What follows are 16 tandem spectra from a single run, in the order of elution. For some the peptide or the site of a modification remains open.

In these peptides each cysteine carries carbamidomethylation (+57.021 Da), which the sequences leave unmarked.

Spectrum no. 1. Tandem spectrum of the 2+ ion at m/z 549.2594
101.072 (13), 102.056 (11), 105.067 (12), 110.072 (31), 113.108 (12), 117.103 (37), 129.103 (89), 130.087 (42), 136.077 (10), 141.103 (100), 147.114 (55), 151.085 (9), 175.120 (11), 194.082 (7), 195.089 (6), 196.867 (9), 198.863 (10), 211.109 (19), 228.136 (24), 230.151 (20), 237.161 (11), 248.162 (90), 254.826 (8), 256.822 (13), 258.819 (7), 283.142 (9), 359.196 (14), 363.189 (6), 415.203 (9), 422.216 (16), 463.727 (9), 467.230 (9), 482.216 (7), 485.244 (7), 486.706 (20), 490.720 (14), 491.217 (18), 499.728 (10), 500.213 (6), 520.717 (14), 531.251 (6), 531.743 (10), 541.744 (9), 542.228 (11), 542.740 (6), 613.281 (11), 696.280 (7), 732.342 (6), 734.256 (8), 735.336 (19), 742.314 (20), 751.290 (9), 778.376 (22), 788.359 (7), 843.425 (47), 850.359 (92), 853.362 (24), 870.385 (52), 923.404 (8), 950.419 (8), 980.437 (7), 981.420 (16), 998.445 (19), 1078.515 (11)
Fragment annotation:
* 147.114 = y(1) +K
* 248.162 = y(2) +T
* 363.189 = y(3) +D
* 613.281 = y(5) +LD[Cation:Na]
* 870.385 = y(7) +QE
* 998.445 = y(8) +Q
* 499.728 = y(8)(2+)
* 228.136 = b(2) +VQ
* 485.244 = b(4) +QE
* 735.336 = b(6) +LD[Cation:Na]
* 850.359 = b(7) +D
* 129.103 = y(1)-18
* 130.087 = y(1)-17
* 230.151 = y(2)-18
* 853.362 = y(7)-17
* 980.437 = y(8)-18
* 981.420 = y(8)-17
* 490.720 = y(8)-18(2+)
* 491.217 = y(8)-17(2+)
* 211.109 = b(2)-17
* 467.230 = b(4)-18
* 101.072 = Imm-Q
* 102.056 = Imm-E
Peptide candidates: {"VQQELDDTK with a sodium ion in place of a proton (+21.982 Da); the site is not settled": "90%"}

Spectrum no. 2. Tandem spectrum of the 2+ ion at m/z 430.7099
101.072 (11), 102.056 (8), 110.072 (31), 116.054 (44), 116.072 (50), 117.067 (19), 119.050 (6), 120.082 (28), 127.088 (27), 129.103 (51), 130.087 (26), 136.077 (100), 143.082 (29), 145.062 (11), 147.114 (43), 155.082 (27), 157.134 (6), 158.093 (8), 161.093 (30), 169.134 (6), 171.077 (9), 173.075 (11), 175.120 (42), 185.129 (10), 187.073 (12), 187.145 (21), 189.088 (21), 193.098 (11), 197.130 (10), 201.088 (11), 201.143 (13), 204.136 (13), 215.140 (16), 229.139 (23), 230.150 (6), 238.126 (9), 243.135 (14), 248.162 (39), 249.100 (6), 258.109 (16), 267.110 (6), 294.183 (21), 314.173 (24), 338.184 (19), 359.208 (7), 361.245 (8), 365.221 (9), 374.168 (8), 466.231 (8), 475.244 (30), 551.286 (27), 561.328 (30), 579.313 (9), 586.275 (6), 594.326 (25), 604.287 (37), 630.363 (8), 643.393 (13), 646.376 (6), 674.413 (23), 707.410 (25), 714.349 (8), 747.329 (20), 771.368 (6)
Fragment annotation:
* 147.114 = y(1) +K
* 294.183 = y(2) +F
* 365.221 = y(3) +A
* 551.286 = y(5) +GE
* 714.349 = y(6) +Y
* 771.368 = y(7) +G
* 145.062 = b(2) +SG
* 129.103 = y(1)-18
* 130.087 = y(1)-17
* 117.067 = a(2)
* 258.109 = internal GEA
* 102.056 = Imm-E
* 120.082 = Imm-F
* 136.077 = Imm-Y
Peptide candidates: {"SGYGEAFK as its M+2 isotope": "99%"}
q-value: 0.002

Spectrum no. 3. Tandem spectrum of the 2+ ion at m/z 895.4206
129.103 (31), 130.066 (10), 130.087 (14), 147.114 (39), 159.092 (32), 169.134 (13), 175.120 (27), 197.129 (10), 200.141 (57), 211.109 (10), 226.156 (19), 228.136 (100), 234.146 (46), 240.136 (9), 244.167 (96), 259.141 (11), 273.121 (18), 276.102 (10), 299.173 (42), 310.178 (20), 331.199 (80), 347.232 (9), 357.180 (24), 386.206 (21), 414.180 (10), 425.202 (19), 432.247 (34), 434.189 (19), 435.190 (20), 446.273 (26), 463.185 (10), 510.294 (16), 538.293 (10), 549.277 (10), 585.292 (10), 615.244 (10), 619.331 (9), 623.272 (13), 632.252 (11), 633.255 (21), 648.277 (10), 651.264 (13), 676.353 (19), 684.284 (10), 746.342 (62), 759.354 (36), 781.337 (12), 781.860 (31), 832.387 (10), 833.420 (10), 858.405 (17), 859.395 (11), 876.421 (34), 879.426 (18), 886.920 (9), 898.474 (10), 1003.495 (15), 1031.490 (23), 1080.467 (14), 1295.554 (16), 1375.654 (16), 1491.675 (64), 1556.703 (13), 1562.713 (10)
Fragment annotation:
* 147.114 = y(1) +K
* 234.146 = y(2) +S
* 684.284 = y(6)
* 781.337 = y(7) +P
* 1080.467 = y(11)
* 1295.554 = y(13) +SQ
* 648.277 = y(13)(2+)
* 1491.675 = y(15) +PV
* 746.342 = y(15)(2+)
* 1562.713 = y(16) +A
* 781.860 = y(16)(2+)
* 228.136 = b(2) +NL
* 299.173 = b(3) +A
* 1556.703 = b(16)
* 129.103 = y(1)-18
* 130.087 = y(1)-17
* 211.109 = b(2)-17
* 200.141 = a(2)
* 273.121 = internal SQG
Peptide candidates: {"NLAPVSQGGGQPPSEDSK plus a sodium ion in place of a proton (+21.982 Da), site not determined": "40%"}

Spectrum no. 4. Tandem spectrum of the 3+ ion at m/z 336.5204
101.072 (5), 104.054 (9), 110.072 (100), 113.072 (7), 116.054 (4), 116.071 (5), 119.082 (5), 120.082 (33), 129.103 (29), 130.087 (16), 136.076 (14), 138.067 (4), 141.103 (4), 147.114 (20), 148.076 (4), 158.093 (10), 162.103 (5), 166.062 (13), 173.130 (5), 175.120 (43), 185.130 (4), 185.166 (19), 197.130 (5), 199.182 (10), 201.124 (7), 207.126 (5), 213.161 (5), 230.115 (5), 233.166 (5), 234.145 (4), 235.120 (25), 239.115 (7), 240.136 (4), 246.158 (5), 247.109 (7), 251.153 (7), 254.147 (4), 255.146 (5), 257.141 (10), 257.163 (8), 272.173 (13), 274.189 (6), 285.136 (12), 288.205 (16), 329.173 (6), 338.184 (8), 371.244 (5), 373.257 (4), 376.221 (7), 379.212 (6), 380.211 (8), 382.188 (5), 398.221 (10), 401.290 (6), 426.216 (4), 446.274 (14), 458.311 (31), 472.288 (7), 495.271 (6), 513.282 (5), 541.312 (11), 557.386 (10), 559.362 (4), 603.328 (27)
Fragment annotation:
* 147.114 = y(1) +K
* 376.221 = y(3) +TQ
* 513.282 = y(4) +H
* 257.141 = y(4)(2+)
* 235.120 = b(2) +PH
* 382.188 = b(3) +F
* 495.271 = b(4) +I
* 129.103 = y(1)-18
* 130.087 = y(1)-17
* 257.163 = y(2)-18
* 207.126 = a(2)
* 398.221 = internal HFI
* 101.072 = Imm-Q
* 110.072 = Imm-H
* 120.082 = Imm-F
Peptide candidates: {"PHFIHTQK": "95%"}
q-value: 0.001 | Peptide ends: one end was not made by the enzyme

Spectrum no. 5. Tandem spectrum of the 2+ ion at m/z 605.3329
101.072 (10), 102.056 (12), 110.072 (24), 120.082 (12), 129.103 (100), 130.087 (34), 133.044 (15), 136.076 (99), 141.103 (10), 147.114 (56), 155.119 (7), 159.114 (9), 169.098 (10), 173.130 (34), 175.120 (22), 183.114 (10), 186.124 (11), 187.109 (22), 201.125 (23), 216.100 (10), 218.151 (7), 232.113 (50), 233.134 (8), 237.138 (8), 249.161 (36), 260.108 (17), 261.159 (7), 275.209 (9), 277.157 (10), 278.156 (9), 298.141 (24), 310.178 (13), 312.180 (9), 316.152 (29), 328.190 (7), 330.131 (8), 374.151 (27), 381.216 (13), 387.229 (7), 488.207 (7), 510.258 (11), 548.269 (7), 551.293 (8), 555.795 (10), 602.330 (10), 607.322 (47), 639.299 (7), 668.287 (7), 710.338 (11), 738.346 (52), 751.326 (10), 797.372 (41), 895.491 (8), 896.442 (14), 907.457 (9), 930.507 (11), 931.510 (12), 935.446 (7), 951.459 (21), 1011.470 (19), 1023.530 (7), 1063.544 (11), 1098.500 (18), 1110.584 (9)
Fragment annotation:
* 147.114 = y(1) +K
* 275.209 = y(2) +K
* 895.491 = y(8)
* 1110.584 = y(10) +SQ
* 555.795 = y(10)(2+)
* 187.109 = b(2) +VS
* 751.326 = b(7)
* 935.446 = b(9) +AI
* 1063.544 = b(10) +K
* 129.103 = y(1)-18
* 130.087 = y(1)-17
* 169.098 = b(2)-18
* 298.141 = b(3)-17
* 159.114 = a(2)
* 907.457 = a(9)
* 101.072 = Imm-Q
Peptide candidates: {"VSQDLADAIKK and a sodium ion in place of a proton (+21.982 Da), position not fixed by the fragments": "90%"}

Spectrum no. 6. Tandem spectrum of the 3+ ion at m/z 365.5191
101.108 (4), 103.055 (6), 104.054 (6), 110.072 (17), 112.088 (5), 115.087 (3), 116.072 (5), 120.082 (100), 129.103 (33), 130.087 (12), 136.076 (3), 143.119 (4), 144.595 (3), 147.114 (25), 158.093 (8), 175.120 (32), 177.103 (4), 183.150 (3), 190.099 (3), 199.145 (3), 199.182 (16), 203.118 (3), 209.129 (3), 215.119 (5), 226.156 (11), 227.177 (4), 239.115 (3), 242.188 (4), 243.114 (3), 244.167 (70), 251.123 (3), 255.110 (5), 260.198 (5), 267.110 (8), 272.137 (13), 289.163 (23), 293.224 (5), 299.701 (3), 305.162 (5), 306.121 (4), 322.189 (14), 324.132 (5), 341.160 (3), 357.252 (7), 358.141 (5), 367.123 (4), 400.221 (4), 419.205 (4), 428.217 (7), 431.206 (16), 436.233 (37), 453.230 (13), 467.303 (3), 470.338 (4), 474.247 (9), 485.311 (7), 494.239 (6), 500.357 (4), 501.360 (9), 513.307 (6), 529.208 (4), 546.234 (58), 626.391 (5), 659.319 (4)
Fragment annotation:
* 175.120 = y(1) +R
* 322.189 = y(2) +F
* 453.230 = y(3) +M
* 267.110 = b(2) +HE
* 324.132 = b(3) +G
* 494.239 = b(5) +IG
* 158.093 = y(1)-17
* 305.162 = y(2)-17
* 306.121 = b(3)-18
* 419.205 = b(4)-18
* 239.115 = a(2)
* 104.054 = Imm-M
* 110.072 = Imm-H
* 112.088 = Imm-R-17
* 120.082 = Imm-F
Peptide candidates: {"HEGIGFMFR as its M+1 isotope": "90%"}
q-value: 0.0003

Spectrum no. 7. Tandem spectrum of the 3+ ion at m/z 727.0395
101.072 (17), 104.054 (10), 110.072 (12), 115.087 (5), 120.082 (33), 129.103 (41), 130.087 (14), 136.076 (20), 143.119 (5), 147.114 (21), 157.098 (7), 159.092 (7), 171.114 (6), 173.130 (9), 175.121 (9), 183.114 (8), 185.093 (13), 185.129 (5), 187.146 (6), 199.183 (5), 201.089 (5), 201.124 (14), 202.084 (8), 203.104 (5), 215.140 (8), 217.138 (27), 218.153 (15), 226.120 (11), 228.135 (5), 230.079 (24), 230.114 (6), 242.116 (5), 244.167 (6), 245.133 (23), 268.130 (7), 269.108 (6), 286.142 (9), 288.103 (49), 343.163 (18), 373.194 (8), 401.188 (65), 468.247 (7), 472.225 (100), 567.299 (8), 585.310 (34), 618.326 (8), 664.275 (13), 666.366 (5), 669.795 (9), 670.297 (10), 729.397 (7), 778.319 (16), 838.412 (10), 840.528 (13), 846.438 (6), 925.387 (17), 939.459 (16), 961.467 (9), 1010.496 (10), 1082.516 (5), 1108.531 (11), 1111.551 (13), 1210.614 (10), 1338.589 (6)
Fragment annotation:
* 147.114 = y(1) +K
* 218.153 = y(2) +A
* 664.275 = y(6)
* 778.319 = y(7) +N
* 925.387 = y(8) +F
* 1338.589 = y(12)
* 669.795 = y(12)(2+)
* 840.528 = b(8)
* 129.103 = y(1)-18
* 130.087 = y(1)-17
* 201.124 = y(2)-17
* 101.072 = Imm-Q
* 120.082 = Imm-F
* 670.297 = y(12)(2+) isotope
Peptide candidates: {"LKN[Deamidated]GLLSIPSTQFNGCNDAK as its M+1 isotope": "90%"}

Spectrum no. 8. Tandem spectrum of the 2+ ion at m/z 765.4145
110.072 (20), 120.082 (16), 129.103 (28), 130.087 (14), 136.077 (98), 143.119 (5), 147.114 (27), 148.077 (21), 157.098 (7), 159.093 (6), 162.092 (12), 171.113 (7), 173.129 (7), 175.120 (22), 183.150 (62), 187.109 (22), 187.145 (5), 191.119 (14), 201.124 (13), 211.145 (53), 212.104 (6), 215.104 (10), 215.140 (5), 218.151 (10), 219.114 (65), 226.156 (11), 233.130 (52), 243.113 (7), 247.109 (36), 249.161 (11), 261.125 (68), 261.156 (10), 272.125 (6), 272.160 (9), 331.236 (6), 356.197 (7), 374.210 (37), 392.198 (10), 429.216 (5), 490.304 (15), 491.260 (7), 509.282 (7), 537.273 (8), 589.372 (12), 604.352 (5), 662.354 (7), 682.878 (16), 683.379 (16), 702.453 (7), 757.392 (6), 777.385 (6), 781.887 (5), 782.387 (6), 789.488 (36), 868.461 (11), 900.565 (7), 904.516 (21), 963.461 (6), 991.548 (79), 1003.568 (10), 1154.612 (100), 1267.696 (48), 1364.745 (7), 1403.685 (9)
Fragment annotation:
* 175.120 = y(1) +R
* 490.304 = y(4) +TTL
* 589.372 = y(5) +V
* 702.453 = y(6) +L
* 789.488 = y(7) +S
* 904.516 = y(8) +D
* 991.548 = y(9) +S
* 1154.612 = y(10) +Y
* 1267.696 = y(11) +L
* 1364.745 = y(12) +P
* 682.878 = y(12)(2+)
* 261.125 = b(2) +YP
* 374.210 = b(3) +L
* 537.273 = b(4) +Y
* 243.113 = b(2)-18
* 356.197 = b(3)-18
* 233.130 = a(2)
* 509.282 = a(4)
* 173.129 = internal SL-28
* 183.150 = internal PL-28
* 187.145 = internal TL-28
* 201.124 = internal SL
* 211.145 = internal PL
* 215.140 = internal TL
* 136.077 = Imm-Y
* 683.379 = y(12)(2+) isotope
Peptide candidates: {"YPLYSDSLVTTLR as its M+2 isotope": "99%"}
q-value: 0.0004

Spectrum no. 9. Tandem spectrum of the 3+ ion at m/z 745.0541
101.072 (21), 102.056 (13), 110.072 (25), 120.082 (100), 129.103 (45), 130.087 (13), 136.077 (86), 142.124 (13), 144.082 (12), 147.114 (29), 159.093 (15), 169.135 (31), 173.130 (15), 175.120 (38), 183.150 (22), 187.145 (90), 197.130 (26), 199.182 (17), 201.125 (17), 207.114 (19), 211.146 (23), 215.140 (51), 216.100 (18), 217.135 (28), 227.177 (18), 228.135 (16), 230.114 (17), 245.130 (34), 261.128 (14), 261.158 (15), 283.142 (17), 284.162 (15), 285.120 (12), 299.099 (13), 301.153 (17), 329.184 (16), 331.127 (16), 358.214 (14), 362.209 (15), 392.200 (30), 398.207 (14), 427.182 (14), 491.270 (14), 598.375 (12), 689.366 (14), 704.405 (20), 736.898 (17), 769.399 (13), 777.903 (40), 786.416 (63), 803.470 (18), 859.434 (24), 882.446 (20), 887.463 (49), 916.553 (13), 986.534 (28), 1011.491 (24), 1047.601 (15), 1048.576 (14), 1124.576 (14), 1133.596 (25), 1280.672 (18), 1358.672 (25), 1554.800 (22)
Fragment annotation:
* 175.120 = y(1) +R
* 882.446 = y(7)
* 1011.491 = y(8) +E
* 1124.576 = y(9) +L
* 1358.672 = y(11) +SF
* 1554.800 = y(13) +PV
* 777.903 = y(13)(2+)
* 859.434 = y(14)(2+) +Y
* 215.140 = b(2) +LT
* 329.184 = b(3) +N
* 197.130 = b(2)-18
* 398.207 = b(4)-18
* 187.145 = a(2)
* 283.142 = internal NSV-18
* 284.162 = internal PVS
* 301.153 = internal NSV
* 102.056 = Imm-E
* 120.082 = Imm-F
* 136.077 = Imm-Y
Peptide candidates: {"LTNSVYPVSFLENYSTNKR as its M+1 isotope": "99%"}
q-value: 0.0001

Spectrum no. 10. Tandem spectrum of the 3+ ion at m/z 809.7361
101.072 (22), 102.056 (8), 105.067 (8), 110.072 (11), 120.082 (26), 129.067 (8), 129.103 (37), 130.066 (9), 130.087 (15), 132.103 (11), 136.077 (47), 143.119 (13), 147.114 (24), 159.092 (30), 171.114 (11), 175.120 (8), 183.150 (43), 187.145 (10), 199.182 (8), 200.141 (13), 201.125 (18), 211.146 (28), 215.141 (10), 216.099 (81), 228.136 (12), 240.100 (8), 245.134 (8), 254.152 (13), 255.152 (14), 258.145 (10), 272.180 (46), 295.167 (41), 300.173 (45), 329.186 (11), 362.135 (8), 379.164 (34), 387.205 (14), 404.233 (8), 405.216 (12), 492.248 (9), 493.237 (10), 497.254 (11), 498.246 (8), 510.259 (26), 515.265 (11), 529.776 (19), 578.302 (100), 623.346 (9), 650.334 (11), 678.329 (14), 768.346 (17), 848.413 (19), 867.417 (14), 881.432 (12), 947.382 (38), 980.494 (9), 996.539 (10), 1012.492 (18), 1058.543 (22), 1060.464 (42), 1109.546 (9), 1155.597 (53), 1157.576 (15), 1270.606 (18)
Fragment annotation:
* 147.114 = y(1) +K
* 848.413 = y(7)
* 1058.543 = y(9) +PI
* 529.776 = y(9)(2+)
* 1155.597 = y(10) +P
* 578.302 = y(10)(2+)
* 947.382 = b(9)
* 1060.464 = b(10) +I
* 1270.606 = b(12) +PI
* 129.103 = y(1)-18
* 130.087 = y(1)-17
* 258.145 = y(2)-17
* 379.164 = b(7)-18(2+)
* 881.432 = b(17)-18(2+)
* 510.259 = internal PPISD
* 101.072 = Imm-Q
* 102.056 = Imm-E
Peptide candidates: {"KMGDDDLGDIPIPPISDEELQK as its M+2 isotope": "90%"}
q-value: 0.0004

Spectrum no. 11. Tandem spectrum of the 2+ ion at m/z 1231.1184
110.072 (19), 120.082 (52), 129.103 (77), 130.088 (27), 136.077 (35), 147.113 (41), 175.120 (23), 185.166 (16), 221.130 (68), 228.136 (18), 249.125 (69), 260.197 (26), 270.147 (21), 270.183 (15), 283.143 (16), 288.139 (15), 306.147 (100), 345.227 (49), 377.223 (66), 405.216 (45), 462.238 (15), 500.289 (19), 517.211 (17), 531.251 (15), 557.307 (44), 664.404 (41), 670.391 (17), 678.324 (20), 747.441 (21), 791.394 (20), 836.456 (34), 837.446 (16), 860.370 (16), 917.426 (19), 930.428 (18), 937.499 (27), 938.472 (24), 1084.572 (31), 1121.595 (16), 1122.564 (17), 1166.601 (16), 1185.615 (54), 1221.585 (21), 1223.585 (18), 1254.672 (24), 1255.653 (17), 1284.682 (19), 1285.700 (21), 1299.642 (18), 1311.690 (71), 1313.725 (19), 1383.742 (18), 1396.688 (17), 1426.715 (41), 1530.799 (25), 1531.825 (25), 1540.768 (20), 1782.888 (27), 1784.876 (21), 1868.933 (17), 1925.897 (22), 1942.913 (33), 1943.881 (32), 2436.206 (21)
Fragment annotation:
* 147.113 = y(1) +K
* 260.197 = y(2) +I
* 664.404 = y(5) +KEF
* 836.456 = y(7) +GD
* 937.499 = y(8) +T
* 1084.572 = y(9) +F
* 1254.672 = y(11) +GL
* 1311.690 = y(12) +G
* 1426.715 = y(13) +D
* 1782.888 = y(16) +ENL
* 1942.913 = y(17) +C
* 249.125 = b(2) +TF
* 306.147 = b(3) +G
* 405.216 = b(4) +V
* 678.324 = b(6) +LC
* 129.103 = y(1)-18
* 130.088 = y(1)-17
* 1925.897 = y(17)-17
* 288.139 = b(3)-18
* 500.289 = b(5)-18
* 221.130 = a(2)
* 1221.585 = parent-18(2+)
* 228.136 = internal NL
* 270.183 = internal GVL
* 517.211 = internal LCEN
* 120.082 = Imm-F
Peptide candidates: {"TFGVLCENLDGGLFTGDKEFIK as its M+1 isotope": "99%"}
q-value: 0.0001

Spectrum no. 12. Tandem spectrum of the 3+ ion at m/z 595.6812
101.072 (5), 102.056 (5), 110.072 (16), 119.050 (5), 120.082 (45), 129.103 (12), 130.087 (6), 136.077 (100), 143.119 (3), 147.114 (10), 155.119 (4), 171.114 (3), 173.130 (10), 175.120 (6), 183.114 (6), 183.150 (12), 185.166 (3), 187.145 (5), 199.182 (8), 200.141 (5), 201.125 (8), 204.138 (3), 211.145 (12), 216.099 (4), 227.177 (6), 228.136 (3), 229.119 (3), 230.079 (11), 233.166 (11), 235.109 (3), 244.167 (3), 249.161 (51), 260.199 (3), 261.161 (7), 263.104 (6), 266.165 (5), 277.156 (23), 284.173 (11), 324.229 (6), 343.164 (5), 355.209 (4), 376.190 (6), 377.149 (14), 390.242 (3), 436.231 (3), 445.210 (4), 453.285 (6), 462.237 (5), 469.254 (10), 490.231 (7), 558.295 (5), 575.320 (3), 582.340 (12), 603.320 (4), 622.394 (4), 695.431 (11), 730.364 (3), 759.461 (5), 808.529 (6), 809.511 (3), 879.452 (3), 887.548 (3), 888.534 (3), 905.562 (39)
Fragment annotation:
* 147.114 = y(1) +K
* 284.173 = y(2) +H
* 355.209 = y(3) +A
* 469.254 = y(4) +N
* 582.340 = y(5) +I
* 695.431 = y(6) +I
* 905.562 = y(8) +PL
* 453.285 = y(8)(2+)
* 277.156 = b(2) +YL
* 390.242 = b(3) +L
* 129.103 = y(1)-18
* 130.087 = y(1)-17
* 266.165 = y(2)-18
* 888.534 = y(8)-17
* 249.161 = a(2)
* 183.150 = internal LP-28
* 199.182 = internal LL-28
* 200.141 = internal NL-28
* 211.145 = internal LP
* 227.177 = internal LL
* 228.136 = internal NL
* 230.079 = internal DN
* 233.166 = internal LF-28
* 235.109 = internal FD-28
* 261.161 = internal LF
* 263.104 = internal FD
* 324.229 = internal LPL
* 343.164 = internal DNL
* 376.190 = internal LFD
* 377.149 = internal FDN
* 436.231 = internal INAH
* 490.231 = internal LFDN
* 622.394 = internal PLIINA
* 110.072 = Imm-H
* 120.082 = Imm-F
* 136.077 = Imm-Y
Peptide candidates: {"YLLFDNLPLIINAHK as its M+1 isotope": "99%"}
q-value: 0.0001

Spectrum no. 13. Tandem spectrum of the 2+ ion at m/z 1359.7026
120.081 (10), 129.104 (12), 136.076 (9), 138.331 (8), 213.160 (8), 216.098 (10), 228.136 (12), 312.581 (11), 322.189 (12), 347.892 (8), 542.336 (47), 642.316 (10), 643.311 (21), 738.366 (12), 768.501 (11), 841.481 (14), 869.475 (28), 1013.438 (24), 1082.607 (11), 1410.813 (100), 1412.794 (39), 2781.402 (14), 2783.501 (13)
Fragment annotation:
* 542.336 = y(5)
* 768.501 = y(7) +LL
* 1410.813 = y(13)
* 228.136 = b(2) +LN
* 129.104 = y(1)-18
* 216.098 = internal NT
* 643.311 = internal PPFSVD
* 120.081 = Imm-F
* 136.076 = Imm-Y
Peptide candidates: {"LNENTDDEVYIPPFSVDLLPQGIK as its M+2 isotope": "60%"}

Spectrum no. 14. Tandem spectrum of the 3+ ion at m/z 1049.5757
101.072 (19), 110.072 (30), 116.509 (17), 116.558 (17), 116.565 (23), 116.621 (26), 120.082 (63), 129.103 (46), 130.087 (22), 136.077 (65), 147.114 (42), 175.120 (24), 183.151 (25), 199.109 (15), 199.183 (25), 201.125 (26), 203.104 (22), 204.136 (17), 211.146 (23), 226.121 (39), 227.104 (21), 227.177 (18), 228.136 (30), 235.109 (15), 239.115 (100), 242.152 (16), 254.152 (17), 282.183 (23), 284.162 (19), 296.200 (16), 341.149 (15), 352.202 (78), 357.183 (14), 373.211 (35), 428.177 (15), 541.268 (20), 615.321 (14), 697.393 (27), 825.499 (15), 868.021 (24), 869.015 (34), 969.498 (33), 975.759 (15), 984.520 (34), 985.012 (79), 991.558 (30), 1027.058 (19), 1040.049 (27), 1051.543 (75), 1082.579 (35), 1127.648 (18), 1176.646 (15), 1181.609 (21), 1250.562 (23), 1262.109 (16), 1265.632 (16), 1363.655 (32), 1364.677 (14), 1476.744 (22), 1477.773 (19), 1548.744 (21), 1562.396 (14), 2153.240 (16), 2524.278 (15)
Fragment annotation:
* 147.114 = y(1) +K
* 373.211 = y(3) +PE
* 697.393 = y(6) +PNI
* 825.499 = y(7) +K
* 239.115 = b(2) +TH
* 352.202 = b(3) +I
* 129.103 = y(1)-18
* 130.087 = y(1)-17
* 341.149 = internal PEN
* 541.268 = internal PENSL
* 110.072 = Imm-H
* 136.077 = Imm-Y
Peptide candidates: {"THIPENSLPIYNSLTNVLEAIKPNIPEK as its M+2 isotope": "40%", "THIPENSLPIYN[Deamidated]SLTNVLEAIKPNIPEK as its M+1 isotope": "25%", "THIPENSLPIYNSLTN[Deamidated]VLEAIKPNIPEK as its M+1 isotope": "20%"}
A deamidated peptide is hard to tell from a heavier isotope of the unmodified one.

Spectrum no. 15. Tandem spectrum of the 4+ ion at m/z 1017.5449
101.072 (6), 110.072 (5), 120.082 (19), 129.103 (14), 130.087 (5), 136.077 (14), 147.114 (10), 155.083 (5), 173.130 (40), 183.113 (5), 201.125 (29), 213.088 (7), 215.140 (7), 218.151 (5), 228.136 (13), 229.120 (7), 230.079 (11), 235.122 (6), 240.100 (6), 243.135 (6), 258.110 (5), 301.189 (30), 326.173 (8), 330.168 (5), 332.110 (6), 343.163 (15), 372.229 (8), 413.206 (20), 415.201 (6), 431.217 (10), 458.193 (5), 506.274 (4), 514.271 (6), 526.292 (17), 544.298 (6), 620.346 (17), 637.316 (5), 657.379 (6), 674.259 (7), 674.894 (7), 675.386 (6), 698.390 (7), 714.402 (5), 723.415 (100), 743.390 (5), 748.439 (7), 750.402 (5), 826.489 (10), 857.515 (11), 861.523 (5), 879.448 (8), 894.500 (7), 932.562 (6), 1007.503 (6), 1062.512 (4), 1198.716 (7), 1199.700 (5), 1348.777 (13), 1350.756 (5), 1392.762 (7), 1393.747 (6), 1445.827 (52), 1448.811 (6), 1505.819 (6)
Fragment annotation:
* 147.114 = y(1) +K
* 218.151 = y(2) +A
* 183.113 = y(3)(2+) +F
* 620.346 = y(6) +PTG
* 748.439 = y(7) +K
* 861.523 = y(8) +L
* 932.562 = y(9) +A
* 1348.777 = y(13)
* 674.894 = y(13)(2+)
* 1445.827 = y(14) +P
* 723.415 = y(14)(2+)
* 894.500 = y(17)(2+) +NDI
* 201.125 = b(2) +SI
* 330.168 = b(3) +E
* 431.217 = b(4) +T
* 544.298 = b(5) +I
* 657.379 = b(6) +L
* 1392.762 = b(13)
* 129.103 = y(1)-18
* 130.087 = y(1)-17
* 714.402 = y(14)-18(2+)
* 413.206 = b(4)-18
* 526.292 = b(5)-18
* 173.130 = a(2)
* 155.083 = internal PG
* 215.140 = internal TI
* 228.136 = internal IN
* 229.120 = internal DI
* 230.079 = internal ND
* 235.122 = internal PH
* 240.100 = internal EQ-18
* 243.135 = internal IE
* 258.110 = internal EQ
* 326.173 = internal DIP
* 332.110 = internal TDD
* 343.163 = internal DIN
* 415.201 = internal PPGY
* 458.193 = internal DDIN
* 506.274 = internal PHTVA
* 514.271 = internal PPGYV
* 637.316 = internal PHTVAM
* 101.072 = Imm-Q
* 110.072 = Imm-H
* 120.082 = Imm-F
* 136.077 = Imm-Y
Peptide candidates: {"SIETILVPHTVAMIEQATDDINDIPPGYVALKPTGFAK as its M+2 isotope": "85%"}
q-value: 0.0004

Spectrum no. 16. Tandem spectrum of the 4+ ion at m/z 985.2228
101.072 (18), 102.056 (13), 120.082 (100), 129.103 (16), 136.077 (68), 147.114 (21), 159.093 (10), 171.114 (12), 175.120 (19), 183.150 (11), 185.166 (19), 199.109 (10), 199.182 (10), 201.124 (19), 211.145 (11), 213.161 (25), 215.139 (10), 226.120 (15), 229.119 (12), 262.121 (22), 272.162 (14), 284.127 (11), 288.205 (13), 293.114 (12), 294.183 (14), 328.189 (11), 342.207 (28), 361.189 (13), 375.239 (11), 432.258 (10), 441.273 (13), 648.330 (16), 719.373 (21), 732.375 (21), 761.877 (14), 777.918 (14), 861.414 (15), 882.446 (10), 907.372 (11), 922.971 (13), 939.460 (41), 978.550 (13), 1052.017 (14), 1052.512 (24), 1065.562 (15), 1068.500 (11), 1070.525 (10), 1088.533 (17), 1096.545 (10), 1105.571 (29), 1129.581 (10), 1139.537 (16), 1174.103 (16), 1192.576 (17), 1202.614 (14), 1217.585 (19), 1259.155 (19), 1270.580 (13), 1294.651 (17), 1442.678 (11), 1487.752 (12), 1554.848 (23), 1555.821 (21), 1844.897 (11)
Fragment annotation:
* 175.120 = y(1) +R
* 432.258 = y(4) +VSA
* 648.330 = y(6) +SE
* 719.373 = y(7) +A
* 939.460 = y(9) +GY
* 1068.500 = y(10) +E
* 1139.537 = y(11) +A
* 1270.580 = y(12) +M
* 293.114 = b(2) +YE
* 907.372 = b(7)
* 272.162 = internal SLA
* 101.072 = Imm-Q
* 102.056 = Imm-E
* 120.082 = Imm-F
* 136.077 = Imm-Y
Peptide candidates: {"YELENEEITSDVAQFSLANNLLTAMAEGYASEVSAR as its M+2 isotope": "65%", "YELENEEITSDVAQFSLANN[Deamidated]LLTAMAEGYASEVSAR as its M+1 isotope": "10%", "YELENEEITSDVAQFSLAN[Deamidated]NLLTAMAEGYASEVSAR as its M+1 isotope": "10%"}
A deamidated peptide is hard to tell from a heavier isotope of the unmodified one.

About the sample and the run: The sample material stems from Candida albicans. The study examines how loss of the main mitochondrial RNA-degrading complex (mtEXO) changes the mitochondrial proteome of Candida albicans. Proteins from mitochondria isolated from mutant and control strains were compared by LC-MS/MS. Sample conditions: material: isolated mitochondria; extract: FASP trypsin digest. Digested with trypsin. The instrument was LTQ Orbitrap Elite, and the fragmentation method was HCD.